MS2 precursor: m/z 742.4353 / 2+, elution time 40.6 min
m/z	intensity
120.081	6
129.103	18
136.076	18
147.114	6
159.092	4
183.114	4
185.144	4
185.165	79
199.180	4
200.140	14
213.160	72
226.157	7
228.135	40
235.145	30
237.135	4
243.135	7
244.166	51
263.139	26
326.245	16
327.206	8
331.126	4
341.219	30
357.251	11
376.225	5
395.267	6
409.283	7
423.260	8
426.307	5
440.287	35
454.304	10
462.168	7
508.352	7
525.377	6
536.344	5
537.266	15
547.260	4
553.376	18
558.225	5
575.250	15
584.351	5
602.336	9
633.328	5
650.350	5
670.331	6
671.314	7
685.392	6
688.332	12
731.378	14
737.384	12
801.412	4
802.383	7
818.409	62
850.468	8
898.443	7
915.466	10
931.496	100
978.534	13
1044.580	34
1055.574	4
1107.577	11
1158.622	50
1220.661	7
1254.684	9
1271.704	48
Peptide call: VILNILSENMLPK
ID confidence: very strong, 99%
Formula: C67H118N16O19S; Mass error: +5.4 ppm; Explained intensity: 71%; Backbone bonds with an ion: 10 of 12; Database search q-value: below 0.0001; Order taken from the database: V1-I2, N9-M10
Peak annotations: 931.496 (y_8); 185.165 (a_2); 213.160 (b_2); 818.409 (y_7); 244.166 (y_2); 1158.622 (y_10); 1271.704 (y_11); 228.135 (internal LN); 440.287 (b_4); 1044.580 (y_9); 341.219 (internal ILN); 553.376 (b_5); 129.103 (y_1-H2O); 326.245 (b_3); 731.378 (y_6); 200.140 (internal LN-CO); 357.251 (y_3); 454.304 (internal ILNI); 602.336 (y_5); 1254.684 (y_11-NH3); 423.260 (b_4-NH3); 462.168 (internal SENM); 226.157 (y_2-H2O); 147.114 (y_1); 525.377 (a_5); 536.344 (b_5-NH3); 331.126 (internal SEN)
Likely also present: YVIEGALSIKDQF (2+, m/z 741.90): 263.139 (b_2); 376.225 (b_3); 537.266 (y_4); 633.328 (b_6); 650.350 (y_5); 737.384 (y_6); 850.468 (y_7); 978.534 (y_9); 1107.577 (y_10); 1220.661 (y_11)

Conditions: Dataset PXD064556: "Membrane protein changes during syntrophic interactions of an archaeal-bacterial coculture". Species in the dataset: Nitratidesulfovibrio vulgaris str. Hildenborough and Methanococcus maripaludis S2. Protein cleavage by trypsin. MS/MS on Orbitrap Exploris 480, fragmentation by HCD.